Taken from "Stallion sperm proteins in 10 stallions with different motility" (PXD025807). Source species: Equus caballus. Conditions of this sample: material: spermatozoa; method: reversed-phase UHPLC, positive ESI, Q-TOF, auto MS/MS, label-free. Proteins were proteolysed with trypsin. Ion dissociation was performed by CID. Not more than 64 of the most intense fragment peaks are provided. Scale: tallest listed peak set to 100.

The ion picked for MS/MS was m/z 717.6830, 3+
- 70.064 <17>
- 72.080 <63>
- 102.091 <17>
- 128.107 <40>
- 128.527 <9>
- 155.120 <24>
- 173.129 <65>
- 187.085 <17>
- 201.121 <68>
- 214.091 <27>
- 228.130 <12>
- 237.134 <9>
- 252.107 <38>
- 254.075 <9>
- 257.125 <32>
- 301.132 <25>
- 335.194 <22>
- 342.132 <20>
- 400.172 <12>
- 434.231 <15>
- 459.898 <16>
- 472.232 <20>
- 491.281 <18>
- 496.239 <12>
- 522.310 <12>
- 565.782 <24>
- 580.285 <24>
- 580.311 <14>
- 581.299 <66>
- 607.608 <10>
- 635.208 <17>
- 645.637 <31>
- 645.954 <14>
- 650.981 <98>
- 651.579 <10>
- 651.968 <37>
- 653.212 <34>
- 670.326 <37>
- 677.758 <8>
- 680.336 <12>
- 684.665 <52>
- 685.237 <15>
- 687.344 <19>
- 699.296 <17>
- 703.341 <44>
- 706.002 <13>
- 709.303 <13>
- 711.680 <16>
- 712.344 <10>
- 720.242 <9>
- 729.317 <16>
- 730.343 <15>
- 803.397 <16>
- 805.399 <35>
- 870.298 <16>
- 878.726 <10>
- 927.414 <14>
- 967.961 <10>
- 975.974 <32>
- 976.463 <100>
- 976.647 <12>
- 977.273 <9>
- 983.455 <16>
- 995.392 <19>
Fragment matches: y4 at 434.231 | y5 at 581.299 | y11++ at 680.336 | y13++ at 805.399 | y15++ at 927.414 | y16++ at 975.974 | b2 at 201.121 | a2 at 173.129 | parent-H2O+++ at 711.680 | imm(P) at 70.064 | imm(V) at 72.080
Shortlist:
  VTPDELHHYVQNHFTSAR	90%
Formula: C95H139N29O29 | Monoisotopic mass: 2150.0293 Da | Precursor error: -1.0 ppm | Explained intensity: 25% | Backbone bonds with an ion: 6 of 17 | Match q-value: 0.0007 | Measured neutral mass: 2150.027 Da | Stretches of unproven order: V1-T2, D4-E5, L6-H7, H8-H13, T15-R18